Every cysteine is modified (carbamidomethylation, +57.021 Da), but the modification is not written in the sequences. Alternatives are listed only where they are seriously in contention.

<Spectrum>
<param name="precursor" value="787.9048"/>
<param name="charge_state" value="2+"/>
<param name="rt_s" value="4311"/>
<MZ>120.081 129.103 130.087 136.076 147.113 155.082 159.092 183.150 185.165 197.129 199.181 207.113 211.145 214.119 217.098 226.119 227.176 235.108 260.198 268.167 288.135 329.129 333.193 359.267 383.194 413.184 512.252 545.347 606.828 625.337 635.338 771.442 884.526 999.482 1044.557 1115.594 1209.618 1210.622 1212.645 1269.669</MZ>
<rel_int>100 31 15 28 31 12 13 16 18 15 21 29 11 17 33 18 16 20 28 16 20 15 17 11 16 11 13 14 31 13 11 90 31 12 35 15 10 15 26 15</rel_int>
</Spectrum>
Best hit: FSAGPACLPEWVLK
Probability: 99%
Formula: C74H111N17O19S
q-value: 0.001
Observed mass: 1573.795 Da
Matched peaks:
120.081,imm F
129.103,y1-H2O
130.087,y1-NH3
147.113,y1
155.082,internal-GP
159.092,imm W
183.150,internal-LP-CO
207.113,a2
211.145,internal-LP
217.098,b2-H2O
226.119,internal-AGP
235.108,b2
260.198,y2
288.135,b3-H2O
329.129,internal-PAC
359.267,y3
413.184,internal-PEW
512.252,internal-PEWV
545.347,y4
606.828,y10^2+
625.337,internal-PEWVL
635.338,y11^2+
771.442,y6
884.526,y7
1044.557,y8
1115.594,y9
1212.645,y10
1269.669,y11

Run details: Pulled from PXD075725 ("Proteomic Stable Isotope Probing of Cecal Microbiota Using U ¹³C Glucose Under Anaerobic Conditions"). Proteomic stable isotope probing was used to identify active members of mouse cecal microbiota that assimilate carbon from glucose. Cecal microbiota were incubated anaerobically in deoxygenated M9 medium with 100% U-13C glucose, and proteins were analysed by metaproteomics to measure 13C incorporation. Sample conditions: organism: mouse cecal microbiota; treatment: 100% U-13C glucose labelling; medium: deoxygenated M9 medium with 0.3 g/L sodium thioglycolate; setting: anaerobic incubation. Proteins were proteolysed with trypsin. The fragmentation method was HCD, and the measurements were made on Orbitrap Fusion Lumos.